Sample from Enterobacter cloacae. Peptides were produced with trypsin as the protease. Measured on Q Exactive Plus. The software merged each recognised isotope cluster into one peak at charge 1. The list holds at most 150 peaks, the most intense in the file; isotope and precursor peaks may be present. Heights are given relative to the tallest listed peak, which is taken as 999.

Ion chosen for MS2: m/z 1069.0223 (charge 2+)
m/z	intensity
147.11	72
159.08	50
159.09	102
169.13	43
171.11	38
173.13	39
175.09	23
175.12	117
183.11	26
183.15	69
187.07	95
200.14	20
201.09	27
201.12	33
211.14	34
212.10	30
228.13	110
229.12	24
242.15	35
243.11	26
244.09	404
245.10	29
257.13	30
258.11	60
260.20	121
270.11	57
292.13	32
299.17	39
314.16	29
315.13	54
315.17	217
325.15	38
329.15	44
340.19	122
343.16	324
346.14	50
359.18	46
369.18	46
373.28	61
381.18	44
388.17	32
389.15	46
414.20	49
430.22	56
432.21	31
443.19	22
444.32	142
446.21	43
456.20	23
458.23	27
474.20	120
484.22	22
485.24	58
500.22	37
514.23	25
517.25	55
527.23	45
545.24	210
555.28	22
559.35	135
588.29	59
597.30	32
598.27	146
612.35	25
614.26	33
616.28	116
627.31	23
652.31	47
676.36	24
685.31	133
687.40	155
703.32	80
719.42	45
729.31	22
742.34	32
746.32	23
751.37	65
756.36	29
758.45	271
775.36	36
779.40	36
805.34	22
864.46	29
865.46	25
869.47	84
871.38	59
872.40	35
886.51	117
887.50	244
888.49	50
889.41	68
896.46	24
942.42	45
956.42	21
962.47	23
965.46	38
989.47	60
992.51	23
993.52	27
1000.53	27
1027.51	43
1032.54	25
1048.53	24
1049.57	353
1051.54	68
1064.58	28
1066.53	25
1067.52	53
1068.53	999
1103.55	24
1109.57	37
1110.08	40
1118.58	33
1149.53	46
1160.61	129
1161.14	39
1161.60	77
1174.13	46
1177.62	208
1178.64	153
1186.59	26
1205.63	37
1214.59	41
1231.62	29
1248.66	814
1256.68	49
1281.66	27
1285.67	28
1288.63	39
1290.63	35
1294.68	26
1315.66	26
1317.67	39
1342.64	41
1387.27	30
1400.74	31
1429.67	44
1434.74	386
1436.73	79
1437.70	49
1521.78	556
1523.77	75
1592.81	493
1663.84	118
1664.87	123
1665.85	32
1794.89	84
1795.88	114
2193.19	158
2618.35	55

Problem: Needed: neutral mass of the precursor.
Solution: Result 2136.030 Da; calc: (m/z − 1.00728) × 2.

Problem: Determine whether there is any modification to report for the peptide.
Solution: Negative.

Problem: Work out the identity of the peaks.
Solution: 147.11 (y1), 159.08 (a2), 159.09 (imm(W)), 187.07 (b2), 228.13 (AGV internal), 244.09 (b3), 245.10 (b3 iso1), 260.20 (y2), 292.13 (QY internal), 315.13 (AQD internal), 315.17 (a4), 325.15 (b4-H2O), 343.16 (b4), 359.18 (AGVM internal), 373.28 (y3), 444.32 (y4), 446.21 (a5), 456.20 (b5-H2O), 474.20 (b5), 517.25 (a6), 527.23 (b6-H2O), 545.24 (b6), 559.35 (y5), 588.29 (a7), 598.27 (b7-H2O), 616.28 (b7), 685.31 (b8-H2O), 687.40 (y6), 703.32 (b8), 758.45 (y7), 869.47 (y8-NH3), 871.38 (b9-H2O), 886.51 (y8), 942.42 (b10-H2O), 1032.54 (y9-NH3), 1049.57 (y9), 1160.61 (y10-NH3), 1177.62 (y10), 1231.62 (y11-NH3), 1248.66 (y11), 1434.74 (y12), 1521.78 (y13), 1592.81 (y14), 1663.84 (y15), 1794.89 (y16), 1795.88 (y16 iso1)

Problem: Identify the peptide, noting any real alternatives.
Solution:
1. DAGVMAASWAQYQAQDALIK	high

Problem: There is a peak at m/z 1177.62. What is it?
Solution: At m/z 1177.62: y10, corresponding to the last 10 residues (QYQAQDALIK), charge 1+.

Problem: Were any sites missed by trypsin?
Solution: None.

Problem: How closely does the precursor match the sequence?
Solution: Taking 1069.0228 as the calculated m/z, the error equals -0.4 ppm.

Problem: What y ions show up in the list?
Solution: y1, y2, y3, y4, y5, y6, y7, y8, y9, y10, y11, y12, y13, y14, y15 and y16.